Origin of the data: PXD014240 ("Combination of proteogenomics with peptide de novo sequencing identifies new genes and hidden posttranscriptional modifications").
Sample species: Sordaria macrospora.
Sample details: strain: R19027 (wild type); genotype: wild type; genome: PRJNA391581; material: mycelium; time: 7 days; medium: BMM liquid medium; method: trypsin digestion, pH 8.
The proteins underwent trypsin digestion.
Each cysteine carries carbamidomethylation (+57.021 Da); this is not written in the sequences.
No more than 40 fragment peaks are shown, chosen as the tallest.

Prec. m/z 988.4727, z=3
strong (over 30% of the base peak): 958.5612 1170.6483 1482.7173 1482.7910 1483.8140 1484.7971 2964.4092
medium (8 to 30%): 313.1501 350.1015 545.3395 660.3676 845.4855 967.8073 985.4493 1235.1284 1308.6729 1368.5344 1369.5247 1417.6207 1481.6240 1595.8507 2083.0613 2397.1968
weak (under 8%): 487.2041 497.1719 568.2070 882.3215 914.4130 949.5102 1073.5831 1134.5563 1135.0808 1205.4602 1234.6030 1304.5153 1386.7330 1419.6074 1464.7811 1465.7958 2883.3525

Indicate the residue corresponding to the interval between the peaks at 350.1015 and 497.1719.
The step is 147.0704; phenylalanine (F) has residue mass 147.0684 and matches it.

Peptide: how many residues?
It has 26 residues.

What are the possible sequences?
SDM[Oxidation]FAENAWHYIPGGTPDLGKDKIER
Confidence in the match: confident, 99%
Other candidates: none

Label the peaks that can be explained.
313.1501 int(PGGT)
350.1015 b3
497.1719 b4
545.3395 y4
568.2070 b5
660.3676 y5
845.4855 y7
882.3215 b8
958.5612 y8
1073.5831 y9
1170.6483 y10
1205.4602 b10
1368.5344 b11
1417.6207 b12-CH4SO
1464.7811 y14-H2O
1465.7958 y14-H2O isotope
1481.6240 b12
1482.7910 y14
1595.8507 y15

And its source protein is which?
Putative tetrahydroxynaphthalene reductase (teh, A7DWM4), residues 198 to 223 (shared; other genes: 1).

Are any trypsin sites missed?
2, C-terminal to K21 and K23.